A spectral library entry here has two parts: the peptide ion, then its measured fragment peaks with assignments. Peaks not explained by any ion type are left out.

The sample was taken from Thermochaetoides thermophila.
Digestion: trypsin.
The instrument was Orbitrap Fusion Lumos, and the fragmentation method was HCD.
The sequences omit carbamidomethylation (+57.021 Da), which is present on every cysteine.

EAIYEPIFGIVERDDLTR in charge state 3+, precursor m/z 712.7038
183.076: 4.4% = b2-H2O
183.149: 4.0% = internal-PI-CO
201.087: 14.5% = b2
211.144: 2.1% = internal-PI
249.160: 3.9% = internal-IY-CO
265.118: 2.8% = internal-YE-CO
277.155: 2.9% = internal-IY
293.113: 8.0% = internal-YE
296.161: 3.4% = b3-H2O
314.171: 4.8% = b3
389.251: 7.5% = y3
406.198: 1.4% = internal-IYE
459.224: 2.1% = b4-H2O
502.262: 1.1% = y8^2+
504.278: 4.8% = y4
587.315: 4.5% = y10^2+
660.849: 9.6% = y11^2+
717.390: 2.9% = y12^2+
756.911: 1.0% = y13-H2O^2+
765.917: 100.0% = y13^2+
821.433: 8.1% = y14-H2O^2+
830.438: 29.2% = y14^2+
911.970: 61.6% = y15^2+
968.512: 11.4% = y16^2+
986.490: 1.9% = y8-NH3
1004.029: 1.1% = y17^2+
1156.595: 2.8% = y10-NH3
1303.663: 3.0% = y11-NH3
1320.681: 1.0% = y11
Posterior probability: 99%

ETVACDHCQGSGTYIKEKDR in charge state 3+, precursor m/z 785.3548
213.087: 59.6% = b2-H2O
231.097: 38.6% = b2
312.155: 35.7% = b3-H2O
476.267: 25.3% = y7^2+
547.282: 42.6% = y4
675.377: 78.0% = y5
708.658: 39.3% = y18^3+
771.369: 35.6% = y13^2+
779.350: 100.0% = prec-H2O^3+
788.467: 33.7% = y6
839.902: 44.3% = y14^2+
968.915: 29.1% = b17^2+
977.433: 54.2% = y16^2+
1012.949: 72.2% = y17^2+
1062.481: 31.9% = y18^2+
1109.598: 31.3% = y9
Posterior probability: 99%